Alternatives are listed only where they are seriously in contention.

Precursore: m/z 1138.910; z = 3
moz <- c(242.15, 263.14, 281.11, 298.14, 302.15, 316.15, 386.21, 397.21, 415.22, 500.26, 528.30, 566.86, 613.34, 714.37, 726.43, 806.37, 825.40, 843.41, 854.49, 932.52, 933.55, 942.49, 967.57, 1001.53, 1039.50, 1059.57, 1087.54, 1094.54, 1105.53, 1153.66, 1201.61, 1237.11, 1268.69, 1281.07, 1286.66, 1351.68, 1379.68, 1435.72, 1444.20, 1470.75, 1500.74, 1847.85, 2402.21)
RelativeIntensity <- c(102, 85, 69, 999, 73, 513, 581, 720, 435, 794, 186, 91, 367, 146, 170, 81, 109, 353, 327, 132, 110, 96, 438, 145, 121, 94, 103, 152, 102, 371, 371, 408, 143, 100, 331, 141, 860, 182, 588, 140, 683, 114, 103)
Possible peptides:
- DVTVIEGEVATISC[Carbamidomethyl]QVN[Deamidated]KSDDSVIQLLNPNR - 55%
- DVTVIEGEVATISC[Carbamidomethyl]Q[Deamidated]VNKSDDSVIQLLNPNR - 40%
Protein match: Cell adhesion molecule 1 (CADM1, Q9BY67)
Residues: 51-81
Organism: Homo sapiens
Precursor neutral mass: 3413.708 Da
What each peak is, taking the likeliest candidate:
242.15	int IQ
298.14	b3-18
316.15	b3
386.21	y3
397.21	b4-18
415.22	b4
500.26	y4
528.30	b5
613.34	y5
714.37	b7
726.43	y6
825.40	b8-18
843.41	b8
854.49	y7
942.49	b9
967.57	y8
1094.54	y19^2+
1153.66	y10
1201.61	y21^2+
1237.11	y22^2+
1268.69	y11
1286.66	y23^2+
1379.68	y25^2+
1435.72	y26-17^2+
1444.20	y26^2+
1470.75	y13
1500.74	y27^2+
2402.21	y21

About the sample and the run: The sample under study is from Homo sapiens. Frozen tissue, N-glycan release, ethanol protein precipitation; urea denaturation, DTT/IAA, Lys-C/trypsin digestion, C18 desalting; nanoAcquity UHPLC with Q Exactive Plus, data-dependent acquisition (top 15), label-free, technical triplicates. Sample conditions: material: lung tissue; clinical group: adjacent non-malignant lung tissue; method: nanoLC-MS/MS, Q Exactive Plus, data-dependent, label-free. The proteins underwent trypsin digestion. Method used for fragmentation: HCD.